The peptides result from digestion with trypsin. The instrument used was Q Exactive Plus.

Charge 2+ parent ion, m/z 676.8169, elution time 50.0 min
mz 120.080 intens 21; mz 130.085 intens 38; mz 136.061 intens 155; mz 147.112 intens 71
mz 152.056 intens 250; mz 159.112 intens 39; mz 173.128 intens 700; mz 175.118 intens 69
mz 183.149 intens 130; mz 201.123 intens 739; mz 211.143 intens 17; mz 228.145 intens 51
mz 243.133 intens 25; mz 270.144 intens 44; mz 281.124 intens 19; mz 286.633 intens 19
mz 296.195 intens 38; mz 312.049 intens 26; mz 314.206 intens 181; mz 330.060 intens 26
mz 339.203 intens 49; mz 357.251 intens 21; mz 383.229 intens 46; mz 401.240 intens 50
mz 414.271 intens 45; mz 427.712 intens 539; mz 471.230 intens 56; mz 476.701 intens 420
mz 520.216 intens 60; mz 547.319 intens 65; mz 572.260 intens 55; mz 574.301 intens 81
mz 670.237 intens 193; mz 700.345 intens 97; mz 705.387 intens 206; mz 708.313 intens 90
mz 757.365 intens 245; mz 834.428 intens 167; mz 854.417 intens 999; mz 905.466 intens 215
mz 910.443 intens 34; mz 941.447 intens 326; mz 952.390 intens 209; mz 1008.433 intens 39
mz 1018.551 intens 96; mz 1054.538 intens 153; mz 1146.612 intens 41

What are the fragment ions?
147.112 (y(1) +K), 357.251 (y(3) +PI), 414.271 (y(4) +G), 574.301 (y(5) +C(+57.02)), 952.390 (y(9)), 476.701 (y(9)++), 520.216 (y(10)++ +S), 201.123 (b(2) +SI), 314.206 (b(3) +L), 401.240 (b(4) +S), 130.085 (y(1)-NH3), 700.345 (y(7)-H3PO4), 757.365 (y(8)-H3PO4), 854.417 (y(9)-H3PO4), 427.712 (y(9)-H3PO4++), 941.447 (y(10)-H3PO4), 471.230 (y(10)-H3PO4++), 1054.538 (y(11)-H3PO4), 296.195 (b(3)-H2O), 383.229 (b(4)-H2O), 173.128 (a(2)), 183.149 (int PI-CO), 211.143 (int PI)

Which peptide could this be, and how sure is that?
SILSPGGS(+79.97)C(+57.02)GPIK
Reliability: very strong